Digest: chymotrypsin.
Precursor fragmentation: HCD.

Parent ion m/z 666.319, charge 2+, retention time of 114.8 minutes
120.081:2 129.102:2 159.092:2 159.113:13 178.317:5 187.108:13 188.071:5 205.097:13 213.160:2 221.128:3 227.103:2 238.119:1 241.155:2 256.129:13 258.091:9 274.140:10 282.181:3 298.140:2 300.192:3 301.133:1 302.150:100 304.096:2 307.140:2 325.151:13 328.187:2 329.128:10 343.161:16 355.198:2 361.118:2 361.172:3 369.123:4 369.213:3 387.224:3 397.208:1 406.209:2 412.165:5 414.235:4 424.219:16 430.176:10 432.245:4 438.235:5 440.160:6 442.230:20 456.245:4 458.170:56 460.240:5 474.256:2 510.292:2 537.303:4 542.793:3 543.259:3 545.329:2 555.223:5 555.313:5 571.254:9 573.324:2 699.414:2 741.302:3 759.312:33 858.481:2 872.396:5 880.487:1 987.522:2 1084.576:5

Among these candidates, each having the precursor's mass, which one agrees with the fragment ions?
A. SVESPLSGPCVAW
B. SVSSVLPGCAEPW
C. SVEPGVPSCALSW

SVSSVLPGCAEPW, choice B. Number of matched b and y ions: 2 for A, 9 for B and 2 for C.

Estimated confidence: 0.99
Peak labels: 302.150 -> y2; 458.170 -> int(PGCAE); 759.312 -> y7; 442.230 -> b5-18; 343.161 -> b4-18; 187.108 -> b2; 159.113 -> a2; 205.097 -> y1; 256.129 -> b3-18; 329.128 -> int(PGCA); 274.140 -> b3; 258.091 -> int(PGC); 460.240 -> b5; 555.313 -> b6-18; 872.396 -> y8; 555.223 -> int(PGCAEP); 432.245 -> a5; 387.224 -> int(SSVL); 741.302 -> y7-18; 282.181 -> int(SVL-18); 361.172 -> b4; 300.192 -> int(SVL); 573.324 -> b6; 227.103 -> int(EP); 304.096 -> int(CAE); 361.118 -> int(GCAE); 298.140 -> int(AEP); 213.160 -> int(VL); 159.092 -> imm(W); 545.329 -> a6